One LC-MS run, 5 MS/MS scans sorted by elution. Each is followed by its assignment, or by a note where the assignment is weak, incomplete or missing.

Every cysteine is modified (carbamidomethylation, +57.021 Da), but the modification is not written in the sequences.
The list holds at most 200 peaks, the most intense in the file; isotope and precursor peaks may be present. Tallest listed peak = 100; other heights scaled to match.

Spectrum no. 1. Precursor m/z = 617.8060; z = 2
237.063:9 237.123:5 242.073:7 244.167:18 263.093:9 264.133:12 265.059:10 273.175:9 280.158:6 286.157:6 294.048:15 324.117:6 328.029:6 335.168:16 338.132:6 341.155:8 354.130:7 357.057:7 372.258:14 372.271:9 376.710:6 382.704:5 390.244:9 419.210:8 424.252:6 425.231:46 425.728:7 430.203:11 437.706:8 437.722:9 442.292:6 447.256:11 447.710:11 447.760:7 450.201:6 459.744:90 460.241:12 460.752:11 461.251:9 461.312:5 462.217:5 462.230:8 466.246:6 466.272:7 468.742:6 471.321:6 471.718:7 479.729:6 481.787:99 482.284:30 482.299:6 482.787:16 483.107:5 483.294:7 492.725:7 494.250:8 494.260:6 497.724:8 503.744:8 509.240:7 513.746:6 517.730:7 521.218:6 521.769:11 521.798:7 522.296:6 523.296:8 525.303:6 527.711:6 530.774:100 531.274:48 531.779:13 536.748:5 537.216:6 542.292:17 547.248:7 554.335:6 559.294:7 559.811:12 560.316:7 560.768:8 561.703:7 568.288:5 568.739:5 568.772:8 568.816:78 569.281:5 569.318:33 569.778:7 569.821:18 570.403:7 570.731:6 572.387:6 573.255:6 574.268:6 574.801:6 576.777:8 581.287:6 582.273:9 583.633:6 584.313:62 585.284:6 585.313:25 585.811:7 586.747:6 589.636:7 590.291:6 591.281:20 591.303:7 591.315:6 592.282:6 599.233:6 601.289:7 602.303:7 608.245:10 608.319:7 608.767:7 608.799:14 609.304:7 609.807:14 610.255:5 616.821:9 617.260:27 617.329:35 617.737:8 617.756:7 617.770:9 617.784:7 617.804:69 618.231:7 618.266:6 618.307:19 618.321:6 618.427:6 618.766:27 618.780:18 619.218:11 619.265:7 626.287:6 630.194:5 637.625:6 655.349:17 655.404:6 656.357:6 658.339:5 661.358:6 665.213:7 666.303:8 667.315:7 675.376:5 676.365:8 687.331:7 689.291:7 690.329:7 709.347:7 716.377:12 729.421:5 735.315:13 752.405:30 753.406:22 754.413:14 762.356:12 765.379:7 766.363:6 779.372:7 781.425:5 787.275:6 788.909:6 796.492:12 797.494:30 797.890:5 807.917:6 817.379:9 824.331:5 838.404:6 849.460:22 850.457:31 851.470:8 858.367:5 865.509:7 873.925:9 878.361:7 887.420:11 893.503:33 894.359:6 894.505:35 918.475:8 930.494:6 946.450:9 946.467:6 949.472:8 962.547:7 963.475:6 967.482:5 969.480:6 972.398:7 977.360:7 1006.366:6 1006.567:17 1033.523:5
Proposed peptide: SSPS(+79.97)PEVVKPK
Chance of being right: 0.99
Alternative assignments: none close
What each peak is: y2 244.167, y3 372.258, y4 471.321, y5 570.403, y7 796.492, y8 963.475, y9 2+ 530.774, b6 665.213, y7-NH3 2+ 390.244, y8-H3PO4 865.509, y8-NH3 946.450, y9-H3PO4 962.547, y9-H3PO4 2+ 481.787, y9-H2O 2+ 521.769, y10-H3PO4 2+ 525.303, b7-H3PO4 666.303, b8-H3PO4 765.379, precursor-H3PO4 2+ 568.816, precursor-H2O 2+ 608.799, precursor 2+ 617.804, int. PS(+79.97)PEVV 689.291, y9-H3PO4 2+ iso1 482.284, y9-H3PO4 2+ iso2 482.787, y9 2+ iso1 531.274, y9 2+ iso2 531.779, precursor-H3PO4 2+ iso1 569.318, precursor-H3PO4 2+ iso2 569.821, precursor-H2O 2+ iso1 609.304, precursor 2+ iso1 618.307

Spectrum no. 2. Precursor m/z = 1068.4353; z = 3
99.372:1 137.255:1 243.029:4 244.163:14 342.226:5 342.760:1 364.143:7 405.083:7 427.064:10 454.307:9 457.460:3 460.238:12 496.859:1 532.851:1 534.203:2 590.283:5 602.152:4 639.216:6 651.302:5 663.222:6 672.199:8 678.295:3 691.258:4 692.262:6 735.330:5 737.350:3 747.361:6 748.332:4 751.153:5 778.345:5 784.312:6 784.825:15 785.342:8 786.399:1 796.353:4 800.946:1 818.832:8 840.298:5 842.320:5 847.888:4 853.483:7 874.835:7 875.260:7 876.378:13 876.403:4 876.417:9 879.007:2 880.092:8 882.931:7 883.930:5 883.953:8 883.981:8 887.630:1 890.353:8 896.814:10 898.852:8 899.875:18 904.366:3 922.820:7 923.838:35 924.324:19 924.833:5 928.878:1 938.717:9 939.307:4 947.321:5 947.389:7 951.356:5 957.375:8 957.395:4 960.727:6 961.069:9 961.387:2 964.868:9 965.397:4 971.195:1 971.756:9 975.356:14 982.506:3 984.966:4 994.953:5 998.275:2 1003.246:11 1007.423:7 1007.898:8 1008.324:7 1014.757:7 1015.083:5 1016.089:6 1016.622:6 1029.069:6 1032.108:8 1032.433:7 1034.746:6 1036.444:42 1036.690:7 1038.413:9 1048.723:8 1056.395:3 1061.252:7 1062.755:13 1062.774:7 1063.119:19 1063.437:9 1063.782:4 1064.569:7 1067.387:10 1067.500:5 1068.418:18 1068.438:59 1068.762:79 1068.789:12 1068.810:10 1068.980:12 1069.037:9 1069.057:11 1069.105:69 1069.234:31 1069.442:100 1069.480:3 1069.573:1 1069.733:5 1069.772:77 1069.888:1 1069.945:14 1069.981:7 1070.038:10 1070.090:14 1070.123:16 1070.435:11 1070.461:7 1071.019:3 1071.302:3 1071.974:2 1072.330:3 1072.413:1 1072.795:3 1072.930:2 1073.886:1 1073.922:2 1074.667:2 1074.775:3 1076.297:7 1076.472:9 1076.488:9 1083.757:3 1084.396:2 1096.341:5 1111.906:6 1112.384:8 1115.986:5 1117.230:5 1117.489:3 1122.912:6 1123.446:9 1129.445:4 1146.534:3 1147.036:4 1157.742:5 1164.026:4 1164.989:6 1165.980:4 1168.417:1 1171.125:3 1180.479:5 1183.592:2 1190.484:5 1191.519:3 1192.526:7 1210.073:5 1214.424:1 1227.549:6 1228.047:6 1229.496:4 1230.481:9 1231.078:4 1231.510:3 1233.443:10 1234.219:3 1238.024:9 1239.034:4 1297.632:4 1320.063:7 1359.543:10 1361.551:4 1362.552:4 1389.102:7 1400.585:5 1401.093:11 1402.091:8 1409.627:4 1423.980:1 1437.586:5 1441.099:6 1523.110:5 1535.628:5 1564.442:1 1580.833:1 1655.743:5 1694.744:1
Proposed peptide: VQILERNES(+79.97)EECTEDTDQAEGTESEPK
Chance of being right: 0.85
Alternative assignments: something unlisted (prob. 0.15)
What each peak is: y2 244.163, y4 460.238, y7 747.361, y8 876.378, y14 1535.628, y15 2+ 818.832, y16 2+ 898.852, b4 454.307, b7 853.483, b8 982.506, b12 2+ 784.312, b16 2+ 1007.423, b12-H3PO4 2+ 735.330, b14-H2O 2+ 890.353, b17-NH3 2+ 1056.395, precursor-NH3 3+ 1062.774, precursor 3+ 1068.438

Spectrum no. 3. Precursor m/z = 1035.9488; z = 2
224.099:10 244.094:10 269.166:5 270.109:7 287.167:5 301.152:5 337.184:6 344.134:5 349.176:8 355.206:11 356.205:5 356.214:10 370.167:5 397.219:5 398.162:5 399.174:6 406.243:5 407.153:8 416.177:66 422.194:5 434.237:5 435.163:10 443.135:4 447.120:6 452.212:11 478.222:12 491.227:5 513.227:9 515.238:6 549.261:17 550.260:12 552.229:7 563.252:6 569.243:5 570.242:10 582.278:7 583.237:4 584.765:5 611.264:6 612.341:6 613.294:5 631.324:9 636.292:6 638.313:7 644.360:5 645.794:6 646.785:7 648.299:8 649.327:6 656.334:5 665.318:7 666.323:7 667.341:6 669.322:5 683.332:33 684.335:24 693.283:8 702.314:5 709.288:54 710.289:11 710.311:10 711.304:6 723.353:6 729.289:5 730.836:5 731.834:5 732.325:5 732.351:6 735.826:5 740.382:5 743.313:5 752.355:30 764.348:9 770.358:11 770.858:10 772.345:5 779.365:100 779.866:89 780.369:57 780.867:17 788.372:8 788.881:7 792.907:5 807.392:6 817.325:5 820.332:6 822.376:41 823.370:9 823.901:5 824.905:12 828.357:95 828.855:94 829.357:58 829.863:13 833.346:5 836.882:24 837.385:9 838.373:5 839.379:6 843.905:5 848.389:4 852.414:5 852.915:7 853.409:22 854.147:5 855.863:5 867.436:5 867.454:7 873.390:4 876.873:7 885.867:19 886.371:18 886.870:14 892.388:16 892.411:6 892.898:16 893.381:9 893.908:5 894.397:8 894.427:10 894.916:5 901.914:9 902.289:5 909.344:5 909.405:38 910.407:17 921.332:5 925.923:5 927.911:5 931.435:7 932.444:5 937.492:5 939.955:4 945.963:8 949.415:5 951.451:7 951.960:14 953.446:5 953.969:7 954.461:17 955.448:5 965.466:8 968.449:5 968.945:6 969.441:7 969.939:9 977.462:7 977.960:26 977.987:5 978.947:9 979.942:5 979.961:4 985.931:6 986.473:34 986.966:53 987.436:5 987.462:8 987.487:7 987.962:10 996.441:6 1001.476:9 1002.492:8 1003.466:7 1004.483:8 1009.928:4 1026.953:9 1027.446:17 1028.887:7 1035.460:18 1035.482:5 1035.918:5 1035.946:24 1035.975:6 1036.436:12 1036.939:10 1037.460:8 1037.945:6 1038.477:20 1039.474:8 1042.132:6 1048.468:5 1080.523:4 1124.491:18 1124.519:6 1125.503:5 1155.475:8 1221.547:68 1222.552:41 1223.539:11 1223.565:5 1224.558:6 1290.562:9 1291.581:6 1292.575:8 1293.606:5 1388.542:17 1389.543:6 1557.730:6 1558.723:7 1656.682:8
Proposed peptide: TAQDPGIS(+79.97)PSQSLCAESSR
Chance of being right: 0.99
Alternative assignments: none close
What each peak is: y3 349.176, y4 478.222, y5 549.261, y6 709.288, y7 822.376, y8 909.405, y10 1124.491, y11 1221.547, y12 1388.542, y15 2+ 828.357, y16 2+ 885.867, b3 301.152, b4 416.177, b5 513.227, b6 570.242, b7 683.332, y8-NH3 892.388, y12-H3PO4 1290.562, y12-H3PO4 2+ 645.794, y14-H3PO4 2+ 730.836, y15-H3PO4 1557.730, y15-H3PO4 2+ 779.365, y16-H3PO4 2+ 836.882, y16-H2O 2+ 876.873, b4-H2O 398.162, b7-H2O 665.318, b8-H3PO4 752.355, int. DPG 270.109, int. PGIS(+79.97) 435.163, y5 iso1 550.260, b7 iso1 684.335, y6 iso1 710.289, y15-H3PO4 2+ iso1 779.866, y15-H3PO4 2+ iso2 780.369, y15-H3PO4 2+ iso3 780.867, y15 2+ iso1 828.855, y15 2+ iso2 829.357, y15 2+ iso3 829.863, y16-H3PO4 2+ iso1 837.385, y16 2+ iso1 886.371, y16 2+ iso2 886.870, y8 iso1 910.407, y10 iso1 1125.503, y11 iso1 1222.552, y11 iso2 1223.565, y11 iso3 1224.558, y12 iso1 1389.543, y15-H3PO4 iso1 1558.723

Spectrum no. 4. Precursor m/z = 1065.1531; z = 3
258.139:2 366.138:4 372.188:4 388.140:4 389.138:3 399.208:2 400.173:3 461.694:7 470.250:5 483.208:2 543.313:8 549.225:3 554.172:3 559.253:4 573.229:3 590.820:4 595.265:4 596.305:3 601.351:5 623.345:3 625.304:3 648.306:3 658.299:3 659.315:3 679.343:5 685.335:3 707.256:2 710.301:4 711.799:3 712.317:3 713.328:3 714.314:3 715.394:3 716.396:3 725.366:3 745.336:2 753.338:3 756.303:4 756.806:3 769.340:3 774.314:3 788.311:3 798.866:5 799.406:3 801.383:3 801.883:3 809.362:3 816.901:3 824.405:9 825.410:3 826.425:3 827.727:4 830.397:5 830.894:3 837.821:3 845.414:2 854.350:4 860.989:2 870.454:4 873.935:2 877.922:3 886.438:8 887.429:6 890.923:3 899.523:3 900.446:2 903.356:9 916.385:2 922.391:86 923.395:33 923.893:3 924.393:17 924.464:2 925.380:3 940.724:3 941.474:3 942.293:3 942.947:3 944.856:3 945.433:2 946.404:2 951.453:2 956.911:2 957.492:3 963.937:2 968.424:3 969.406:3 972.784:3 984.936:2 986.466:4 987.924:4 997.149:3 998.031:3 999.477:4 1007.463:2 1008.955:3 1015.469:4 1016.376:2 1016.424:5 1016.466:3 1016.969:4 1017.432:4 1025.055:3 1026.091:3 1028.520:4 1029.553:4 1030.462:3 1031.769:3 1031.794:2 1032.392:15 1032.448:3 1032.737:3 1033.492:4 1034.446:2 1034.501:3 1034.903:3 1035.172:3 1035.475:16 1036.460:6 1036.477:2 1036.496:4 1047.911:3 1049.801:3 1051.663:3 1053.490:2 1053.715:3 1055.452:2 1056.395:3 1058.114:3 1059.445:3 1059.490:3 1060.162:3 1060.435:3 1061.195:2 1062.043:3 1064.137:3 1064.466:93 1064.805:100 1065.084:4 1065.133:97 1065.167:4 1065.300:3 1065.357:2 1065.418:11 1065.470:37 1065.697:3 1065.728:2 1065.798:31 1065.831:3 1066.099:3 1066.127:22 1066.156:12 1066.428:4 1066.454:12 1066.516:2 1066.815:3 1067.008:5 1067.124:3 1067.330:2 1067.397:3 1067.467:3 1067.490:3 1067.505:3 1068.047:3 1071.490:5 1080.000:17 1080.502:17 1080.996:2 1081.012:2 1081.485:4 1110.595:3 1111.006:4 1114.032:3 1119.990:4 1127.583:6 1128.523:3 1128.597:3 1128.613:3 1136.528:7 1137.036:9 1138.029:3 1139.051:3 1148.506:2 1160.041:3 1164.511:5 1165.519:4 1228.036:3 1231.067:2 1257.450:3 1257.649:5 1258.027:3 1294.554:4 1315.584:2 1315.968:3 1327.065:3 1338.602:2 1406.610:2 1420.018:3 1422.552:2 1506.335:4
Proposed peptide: VLSSTINNQAVETDEGIEEEIPDS(+79.97)PGIEK
Chance of being right: 0.90
Alternative assignments: none close
What each peak is: y5 543.313, y6 710.301, y8 922.391, y8 2+ 461.694, y9 1035.475, y10 1164.511, y12 2+ 711.799, y17 2+ 969.406, b6 601.351, b7 715.394, b9 957.492, b10 1028.520, b11 1127.583, y2-H2O 258.139, y8-H3PO4 824.405, y18-H3PO4 2+ 984.936, b5-H2O 470.250, b11-NH3 1110.595, precursor-NH3 3+ 1059.490, y8-H3PO4 iso1 825.410, y8 iso1 923.395, y8 iso2 924.393, y9 iso1 1036.477, y10 iso1 1165.519

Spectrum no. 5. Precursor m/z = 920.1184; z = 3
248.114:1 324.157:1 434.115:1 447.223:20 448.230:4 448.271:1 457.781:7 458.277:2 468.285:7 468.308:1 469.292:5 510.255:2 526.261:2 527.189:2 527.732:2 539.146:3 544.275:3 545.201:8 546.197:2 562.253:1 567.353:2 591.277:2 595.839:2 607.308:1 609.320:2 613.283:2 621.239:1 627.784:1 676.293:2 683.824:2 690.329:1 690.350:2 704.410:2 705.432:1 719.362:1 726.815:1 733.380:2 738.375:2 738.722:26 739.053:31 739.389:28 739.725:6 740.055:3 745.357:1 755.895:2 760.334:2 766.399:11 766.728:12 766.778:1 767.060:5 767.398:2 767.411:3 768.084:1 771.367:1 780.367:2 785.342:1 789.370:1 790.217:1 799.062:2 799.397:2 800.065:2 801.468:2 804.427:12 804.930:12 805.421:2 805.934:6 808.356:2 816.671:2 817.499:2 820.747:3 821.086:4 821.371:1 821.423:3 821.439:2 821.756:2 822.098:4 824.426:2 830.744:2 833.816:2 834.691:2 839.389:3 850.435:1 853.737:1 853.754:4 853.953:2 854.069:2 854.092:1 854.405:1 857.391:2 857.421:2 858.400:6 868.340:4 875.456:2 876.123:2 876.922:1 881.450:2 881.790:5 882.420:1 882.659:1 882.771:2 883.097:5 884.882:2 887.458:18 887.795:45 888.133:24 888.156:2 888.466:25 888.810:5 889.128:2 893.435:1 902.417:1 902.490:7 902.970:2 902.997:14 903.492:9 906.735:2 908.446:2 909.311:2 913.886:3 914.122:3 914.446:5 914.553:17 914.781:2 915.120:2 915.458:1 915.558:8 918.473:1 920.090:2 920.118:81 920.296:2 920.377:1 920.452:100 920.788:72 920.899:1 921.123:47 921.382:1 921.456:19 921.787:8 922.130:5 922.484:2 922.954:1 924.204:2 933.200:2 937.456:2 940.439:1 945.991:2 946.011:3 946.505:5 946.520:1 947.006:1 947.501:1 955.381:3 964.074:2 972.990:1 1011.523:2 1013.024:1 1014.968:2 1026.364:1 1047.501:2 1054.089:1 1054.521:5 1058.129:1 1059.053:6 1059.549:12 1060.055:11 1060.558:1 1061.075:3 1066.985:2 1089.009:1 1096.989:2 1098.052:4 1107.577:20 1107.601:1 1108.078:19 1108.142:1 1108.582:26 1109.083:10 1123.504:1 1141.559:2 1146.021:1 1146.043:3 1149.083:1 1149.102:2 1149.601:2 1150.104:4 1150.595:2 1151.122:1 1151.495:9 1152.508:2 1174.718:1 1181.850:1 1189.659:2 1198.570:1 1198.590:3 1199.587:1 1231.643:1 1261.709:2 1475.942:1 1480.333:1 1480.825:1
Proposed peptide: IS(+79.97)YTPPESPVPSYASSTPLHVPVPR
Chance of being right: 0.60
Alternative assignments: ISYT(+79.97)PPESPVPSYASSTPLHVPVPR (prob. 0.35)
Same sequence; the site is what is uncertain.
What each peak is, assuming the first: y4 468.285, y5 567.353, y6 704.410, y7 817.499, y8 914.553, y8 2+ 457.781, y11 1189.659, y14 2+ 755.895, y15 2+ 804.427, y16 2+ 853.953, y17 2+ 902.490, y18 2+ 946.011, y20 2+ 1059.053, y21 2+ 1107.577, y24 3+ 882.420, b4 545.201, b7 868.340, b8 955.381, b10 1151.495, b21 2+ 1146.043, y22-H2O 2+ 1149.102, b4-H3PO4 447.223, b4-H2O 527.189, b5-H3PO4 544.275, b8-H3PO4 857.391, b20-H3PO4 2+ 1047.501, a10 1123.504, precursor-H3PO4 3+ 887.458, precursor-H2O 3+ 914.122, precursor 3+ 920.118, int. PESPV 510.255, int. PPESPV 607.308, b4-H3PO4 iso1 448.230, y15 2+ iso1 804.930, precursor-H3PO4 3+ iso1 887.795, precursor-H3PO4 3+ iso2 888.133, precursor-H3PO4 3+ iso3 888.466, y17 2+ iso1 902.997, y17 2+ iso2 903.492, precursor 3+ iso1 920.452, precursor 3+ iso2 920.788, precursor 3+ iso3 921.123, y18 2+ iso1 946.505, y18 2+ iso1 946.520, y18 2+ iso2 947.006, y18 2+ iso3 947.501, y20 2+ iso1 1059.549, y20 2+ iso2 1060.055, y20 2+ iso3 1060.558, y21 2+ iso1 1108.078, y21 2+ iso2 1108.582, y21 2+ iso3 1109.083, y22-H2O 2+ iso1 1149.601, y22-H2O 2+ iso2 1150.104, b10 iso1 1152.508

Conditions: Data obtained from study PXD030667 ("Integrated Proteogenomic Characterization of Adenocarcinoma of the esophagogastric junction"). Sample organism: Homo sapiens. The sample was digested using trypsin. Instrument of acquisition: autoflex.